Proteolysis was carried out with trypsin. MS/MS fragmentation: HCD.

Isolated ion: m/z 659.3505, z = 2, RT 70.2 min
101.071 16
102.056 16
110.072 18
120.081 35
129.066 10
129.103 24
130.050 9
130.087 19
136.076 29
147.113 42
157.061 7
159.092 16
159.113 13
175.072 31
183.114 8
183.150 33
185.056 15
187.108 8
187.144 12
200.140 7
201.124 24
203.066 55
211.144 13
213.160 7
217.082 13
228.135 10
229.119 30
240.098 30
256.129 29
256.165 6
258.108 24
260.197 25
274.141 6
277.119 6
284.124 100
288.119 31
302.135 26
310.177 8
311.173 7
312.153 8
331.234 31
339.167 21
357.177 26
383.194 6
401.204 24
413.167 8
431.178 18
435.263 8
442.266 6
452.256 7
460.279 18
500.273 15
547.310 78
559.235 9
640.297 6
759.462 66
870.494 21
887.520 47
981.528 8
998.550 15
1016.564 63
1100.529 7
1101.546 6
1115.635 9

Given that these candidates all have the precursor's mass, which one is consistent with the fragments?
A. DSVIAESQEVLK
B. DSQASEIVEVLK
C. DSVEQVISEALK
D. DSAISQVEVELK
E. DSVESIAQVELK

(C)

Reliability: 99%
Identified fragments: imm. Q = 101.07, imm. E = 102.06, y1-H2O = 129.10, y1-NH3 = 130.09, y1 = 147.11, int(SV-CO) = 159.11, a2 = 175.07, int(IS-H2O) = 183.11, b2-H2O = 185.06, int(SV) = 187.11, int(QV-CO) = 200.14, int(IS) = 201.12, b2 = 203.07, int(VI) = 213.16, int(SE) = 217.08, int(QV) = 228.14, int(VE) = 229.12, int(EQ-H2O) = 240.10, int(EQ) = 258.11, y2 = 260.20, a3 = 274.14, b3-H2O = 284.12, int(SEA) = 288.12, b3 = 302.14, y3 = 331.23, int(VEQ-H2O) = 339.17, int(VEQ) = 357.18, int(ISEA) = 401.20, b4-H2O = 413.17, b4 = 431.18, y8-H2O^2 = 435.26, y4-H2O = 442.27, y4 = 460.28, y9-NH3^2 = 500.27, y5 = 547.31, b5 = 559.24, b6-H2O = 640.30, y7 = 759.46, y8-NH3 = 870.49, y8 = 887.52, y9-H2O = 998.55, y9 = 1016.56, y10 = 1115.64